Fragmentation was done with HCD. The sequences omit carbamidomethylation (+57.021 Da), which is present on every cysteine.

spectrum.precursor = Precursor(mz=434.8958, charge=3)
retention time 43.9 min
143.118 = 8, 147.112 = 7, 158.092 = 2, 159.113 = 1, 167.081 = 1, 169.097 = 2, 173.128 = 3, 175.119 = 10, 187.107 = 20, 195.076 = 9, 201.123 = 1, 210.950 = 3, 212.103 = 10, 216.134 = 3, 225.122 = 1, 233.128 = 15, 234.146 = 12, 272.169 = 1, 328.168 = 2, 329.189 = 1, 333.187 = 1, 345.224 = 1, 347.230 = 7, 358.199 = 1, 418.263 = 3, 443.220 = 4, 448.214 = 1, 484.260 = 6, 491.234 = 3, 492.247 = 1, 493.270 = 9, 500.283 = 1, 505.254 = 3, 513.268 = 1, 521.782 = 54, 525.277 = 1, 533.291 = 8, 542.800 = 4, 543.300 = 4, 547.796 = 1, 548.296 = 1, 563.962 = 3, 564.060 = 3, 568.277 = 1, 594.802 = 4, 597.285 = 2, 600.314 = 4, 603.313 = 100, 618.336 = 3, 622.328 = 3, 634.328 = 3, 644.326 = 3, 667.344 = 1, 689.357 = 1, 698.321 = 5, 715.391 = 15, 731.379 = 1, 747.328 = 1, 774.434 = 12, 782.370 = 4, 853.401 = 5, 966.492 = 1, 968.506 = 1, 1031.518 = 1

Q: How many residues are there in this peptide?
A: The peptide has 11 residues.

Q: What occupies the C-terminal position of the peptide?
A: R (arginine).

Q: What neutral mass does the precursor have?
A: 1301.666 Da, found by subtracting 1.00728 from the m/z and multiplying the difference by 3.

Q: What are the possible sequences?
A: PYGNRPLCIGR (confident)

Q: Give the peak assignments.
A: 158.092: y1-NH3 | 175.119: y1 | 233.128: a2 | 345.224: y3 | 358.199: y6++ | 484.260: internal PLCI | 491.234: internal YGNR | 493.270: y8++ | 505.254: y4 | 513.268: y9-NH3++ | 521.782: y9++ | 594.802: y10-NH3++ | 603.313: y10++ | 618.336: y5 | 715.391: y6 | 968.506: y8-NH3

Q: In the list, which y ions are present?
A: y1, y3, y4, y5, y6, y8, y9 and y10.

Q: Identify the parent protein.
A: Amidophosphoribosyltransferase (PPAT, Q06203), residues 200 to 210.